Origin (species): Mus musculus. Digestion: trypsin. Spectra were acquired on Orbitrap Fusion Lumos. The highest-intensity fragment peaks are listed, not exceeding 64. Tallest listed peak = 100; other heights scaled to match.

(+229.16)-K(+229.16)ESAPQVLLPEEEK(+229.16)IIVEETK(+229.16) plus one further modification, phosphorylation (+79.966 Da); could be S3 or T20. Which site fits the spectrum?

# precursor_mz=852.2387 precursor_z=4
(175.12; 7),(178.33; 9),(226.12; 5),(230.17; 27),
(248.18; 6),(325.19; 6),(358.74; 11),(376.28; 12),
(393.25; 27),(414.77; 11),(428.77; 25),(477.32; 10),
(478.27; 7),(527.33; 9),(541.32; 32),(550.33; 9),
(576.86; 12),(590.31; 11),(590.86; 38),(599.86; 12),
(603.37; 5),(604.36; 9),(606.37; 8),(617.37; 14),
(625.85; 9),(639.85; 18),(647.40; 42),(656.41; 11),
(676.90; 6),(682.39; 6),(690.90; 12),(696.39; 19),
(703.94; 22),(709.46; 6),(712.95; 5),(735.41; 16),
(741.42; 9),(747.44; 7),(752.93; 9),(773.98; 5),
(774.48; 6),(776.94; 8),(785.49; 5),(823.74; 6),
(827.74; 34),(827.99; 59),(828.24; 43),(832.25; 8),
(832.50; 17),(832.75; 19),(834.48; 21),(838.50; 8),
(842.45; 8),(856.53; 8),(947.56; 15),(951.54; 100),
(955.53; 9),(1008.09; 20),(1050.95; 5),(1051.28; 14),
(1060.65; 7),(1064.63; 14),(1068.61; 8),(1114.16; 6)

A modification at S3 accounts for y5 at 834.48, y12²⁺ at 951.54 and y13²⁺ at 1008.09, whereas one at T20 does not. It sits on S3: (+229.16)-K(+229.16)ES(+79.97)APQVLLPEEEK(+229.16)IIVEETK(+229.16).

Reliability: 99%
Interpreted peaks: internal-PQ 226.12; whole tag 230.17; internal-PQV 325.19; b2²⁺ 358.74; y1 376.28; b3-H3PO4²⁺ 393.25; b4-H3PO4²⁺ 428.77; y2 477.32; b6-H3PO4²⁺ 541.32; b6²⁺ 590.31; b7-H3PO4²⁺ 590.86; y3 606.37; b7²⁺ 639.85; b8-H3PO4²⁺ 647.40; b8²⁺ 696.39; b9-H3PO4²⁺ 703.94; y8²⁺ 709.46; y4 735.41; b9²⁺ 752.93; y9²⁺ 773.98; y9²⁺+i 774.48; b3-H3PO4 785.49; parent-H3PO4⁴⁺ 827.74; parent-H3PO4⁴⁺+i 827.99; parent-H3PO4⁴⁺+2i 828.24; y5 834.48; y10²⁺ 838.50; internal-PEEEK(+229.16) 842.45; b4-H3PO4 856.53; y6 947.56; y12²⁺ 951.54; internal-PEEEK(+229.16)I 955.53; y13²⁺ 1008.09; y7 1060.65; y14²⁺ 1064.63; y15²⁺ 1114.16